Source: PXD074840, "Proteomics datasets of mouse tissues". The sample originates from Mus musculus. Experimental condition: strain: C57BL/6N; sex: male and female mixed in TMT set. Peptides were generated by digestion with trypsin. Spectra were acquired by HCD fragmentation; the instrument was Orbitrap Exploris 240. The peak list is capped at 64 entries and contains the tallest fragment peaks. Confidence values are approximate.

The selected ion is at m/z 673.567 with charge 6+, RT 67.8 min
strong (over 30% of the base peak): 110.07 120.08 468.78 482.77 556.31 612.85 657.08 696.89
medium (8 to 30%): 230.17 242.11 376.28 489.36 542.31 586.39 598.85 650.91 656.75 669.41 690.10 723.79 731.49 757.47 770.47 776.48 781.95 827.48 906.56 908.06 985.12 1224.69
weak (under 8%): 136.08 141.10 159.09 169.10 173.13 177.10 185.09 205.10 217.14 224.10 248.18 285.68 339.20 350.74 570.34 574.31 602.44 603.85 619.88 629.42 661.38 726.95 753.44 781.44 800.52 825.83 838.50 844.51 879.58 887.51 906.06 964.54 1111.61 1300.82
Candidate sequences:
1) [TMT6plex]-VVLNDGHFIPALGFGTTVPDK[TMT6plex]VPK[TMT6plex]DELIK[TMT6plex] - 0.99
Chemical formula: C177[13C]16H311N39[15N]4O49
Theoretical neutral mass: 4035.3584 Da
Matched intensity: 79%
Backbone bonds with an ion: 20 of 28
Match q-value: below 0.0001
Source protein: 3-alpha-hydroxysteroid dehydrogenase type 1 (Akr1c14, Q91WT7)
Order not shown by the fragments: V1-D5, P19-D20, K21-V22, P23-D25
Peak identities:
ion	m/z
imm(H)	110.07
imm(F)	120.08
internal PA-CO	141.10
internal PA	169.10
internal GF-CO	177.10
internal GF	205.10
intact tag	230.17
internal PALG	339.20
y1	376.28
b7++	482.77
y2	489.36
b8++	556.31
internal PDK[TMT6plex]	570.34
y9+++	586.39
y3	602.44
b9-H2O++	603.85
b9++	612.85
y7++	650.91
y11+++	657.08
b10++	661.38
internal VPDK[TMT6plex]	669.41
y12+++	690.10
b11++	696.89
y13+++	723.79
y4	731.49
b12++	753.44
y14+++	757.47
b5	770.47
y15+++	776.48
b13++	781.95
b6	827.48
y17+++	844.51
b7	964.54
y11++	985.12
b8	1111.61
b9	1224.69
y7	1300.82